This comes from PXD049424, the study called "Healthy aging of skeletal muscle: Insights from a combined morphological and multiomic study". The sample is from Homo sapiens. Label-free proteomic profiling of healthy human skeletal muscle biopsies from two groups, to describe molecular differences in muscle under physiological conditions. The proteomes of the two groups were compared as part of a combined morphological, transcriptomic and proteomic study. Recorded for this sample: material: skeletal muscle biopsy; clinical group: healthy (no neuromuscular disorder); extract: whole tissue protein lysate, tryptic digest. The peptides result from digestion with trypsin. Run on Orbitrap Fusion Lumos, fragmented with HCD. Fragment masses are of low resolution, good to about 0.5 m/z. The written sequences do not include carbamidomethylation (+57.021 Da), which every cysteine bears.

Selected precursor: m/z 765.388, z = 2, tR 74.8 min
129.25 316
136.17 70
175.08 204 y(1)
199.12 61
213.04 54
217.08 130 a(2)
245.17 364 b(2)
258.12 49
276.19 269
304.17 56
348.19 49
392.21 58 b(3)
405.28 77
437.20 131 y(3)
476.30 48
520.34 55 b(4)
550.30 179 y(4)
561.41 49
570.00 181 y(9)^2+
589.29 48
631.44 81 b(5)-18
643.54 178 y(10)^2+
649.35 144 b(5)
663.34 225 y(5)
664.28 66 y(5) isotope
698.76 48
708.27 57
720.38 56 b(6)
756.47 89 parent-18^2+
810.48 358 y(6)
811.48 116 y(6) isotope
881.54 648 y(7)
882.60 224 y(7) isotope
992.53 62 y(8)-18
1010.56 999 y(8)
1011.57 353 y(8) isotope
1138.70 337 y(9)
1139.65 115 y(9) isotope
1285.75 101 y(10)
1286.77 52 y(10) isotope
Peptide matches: {"DEFKEAFLLFDR": "99%"}
Elemental formula: C72H104N16O21
Theoretical neutral mass: 1528.7562 Da
Cleavages seen: 9 of 11
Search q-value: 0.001
From protein: Myosin light chain 1/3, skeletal muscle isoform (MYL1, P05976)
Residues: 53-64
Precursor neutral mass: 1528.761 Da